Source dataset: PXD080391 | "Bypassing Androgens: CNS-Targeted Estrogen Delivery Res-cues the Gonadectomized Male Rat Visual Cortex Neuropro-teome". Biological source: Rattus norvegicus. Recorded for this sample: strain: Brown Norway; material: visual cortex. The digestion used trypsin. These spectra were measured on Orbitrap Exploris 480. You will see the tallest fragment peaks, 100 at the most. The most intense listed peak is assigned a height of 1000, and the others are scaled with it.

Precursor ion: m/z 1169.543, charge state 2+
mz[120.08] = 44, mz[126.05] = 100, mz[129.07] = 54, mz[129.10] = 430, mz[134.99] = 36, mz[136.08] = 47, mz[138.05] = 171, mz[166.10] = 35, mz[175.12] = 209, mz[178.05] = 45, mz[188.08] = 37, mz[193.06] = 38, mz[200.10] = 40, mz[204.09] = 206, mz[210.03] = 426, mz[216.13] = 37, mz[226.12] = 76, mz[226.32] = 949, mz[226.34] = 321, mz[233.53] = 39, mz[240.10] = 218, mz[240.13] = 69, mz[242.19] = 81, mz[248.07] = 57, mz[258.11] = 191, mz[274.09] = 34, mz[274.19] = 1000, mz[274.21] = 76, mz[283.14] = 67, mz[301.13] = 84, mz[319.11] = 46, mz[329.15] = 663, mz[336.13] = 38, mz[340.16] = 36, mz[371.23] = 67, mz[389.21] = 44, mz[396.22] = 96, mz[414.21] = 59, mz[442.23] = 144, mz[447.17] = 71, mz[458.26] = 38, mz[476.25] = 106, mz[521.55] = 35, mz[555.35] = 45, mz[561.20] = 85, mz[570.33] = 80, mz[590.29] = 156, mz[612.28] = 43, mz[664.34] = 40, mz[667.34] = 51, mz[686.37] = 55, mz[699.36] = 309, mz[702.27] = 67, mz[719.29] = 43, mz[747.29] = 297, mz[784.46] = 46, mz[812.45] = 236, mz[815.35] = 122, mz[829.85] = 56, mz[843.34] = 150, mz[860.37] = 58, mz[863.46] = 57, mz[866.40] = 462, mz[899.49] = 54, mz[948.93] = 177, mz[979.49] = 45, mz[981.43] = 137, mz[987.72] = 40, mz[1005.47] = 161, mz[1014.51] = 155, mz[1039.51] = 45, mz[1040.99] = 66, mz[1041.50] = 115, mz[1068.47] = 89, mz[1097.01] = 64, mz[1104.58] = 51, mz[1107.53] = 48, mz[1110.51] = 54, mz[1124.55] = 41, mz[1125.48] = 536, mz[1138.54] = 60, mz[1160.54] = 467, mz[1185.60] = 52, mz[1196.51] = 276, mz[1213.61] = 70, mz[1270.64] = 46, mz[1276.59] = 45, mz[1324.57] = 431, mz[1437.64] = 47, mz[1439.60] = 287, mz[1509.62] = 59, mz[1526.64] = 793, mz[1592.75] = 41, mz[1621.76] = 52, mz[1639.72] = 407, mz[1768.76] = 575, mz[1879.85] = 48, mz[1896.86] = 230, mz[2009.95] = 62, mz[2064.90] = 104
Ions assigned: 175.12 (y1), 274.19 (y2), 389.21 (y3), 476.25 (y4), 590.29 (y5), 866.40 (y7), 981.43 (y8), 1125.48 (y10), 1196.51 (y11), 1324.57 (y12), 1439.60 (y13), 1526.64 (y14), 1639.72 (y15), 1768.76 (y16), 1896.86 (y17), 948.93 (y17^2), 2009.95 (y18), 1005.47 (y18^2), 1040.99 (y19^2), 258.11 (b2), 329.15 (b3), 442.23 (b4), 570.33 (b5), 699.36 (b6), 812.45 (b7), 899.49 (b8), 1014.51 (b9), 1213.61 (b11), 2064.90 (b19), 240.10 (b2-H2O), 1124.55 (b10-H2O), 784.46 (a7), 1160.54 (parent-H2O^2), 129.07 (int AG), 200.10 (int QA), 242.19 (int LK), 371.23 (int LKE), 458.26 (int KELS), 120.08 (immonium F), 1041.50 (y19^2 13C)
Best match: EQALKELSDQAGSDFENSDVR
Reliability: confident, 99%
Molecular formula: C96H152N28O40; Backbone bonds with an ion: 17 of 20; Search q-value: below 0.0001; Order not fixed by the main ion series: E1-Q2, G12-S13, F15-E16